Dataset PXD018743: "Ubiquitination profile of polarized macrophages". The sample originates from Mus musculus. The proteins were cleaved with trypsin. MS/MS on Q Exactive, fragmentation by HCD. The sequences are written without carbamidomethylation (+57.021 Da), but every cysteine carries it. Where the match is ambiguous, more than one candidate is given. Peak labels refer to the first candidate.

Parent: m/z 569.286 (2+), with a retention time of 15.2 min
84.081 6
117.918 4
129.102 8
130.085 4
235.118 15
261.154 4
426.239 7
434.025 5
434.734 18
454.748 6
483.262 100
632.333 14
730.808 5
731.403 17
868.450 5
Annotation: 84.081 imm. K-17; 129.102 y1-18; 130.085 y1-17; 235.118 internal-PH; 261.154 y3; 434.734 y7^2; 483.262 y8^2; 632.333 y5; 731.403 y6; 868.450 y7
Proposed peptides:
1. GDPHVK(+114.04)EGGK - 0.98
Elemental formula: C47H76N16O17
Calculated monoisotopic mass: 1136.5574 Da
Intensity explained: 88%
Bond coverage: 5 of 9
Protein match: AP-1 complex subunit gamma-like 2 (Ap1g2, O88512)
Protein's organism: Mus musculus
Observed mass: 1136.557 Da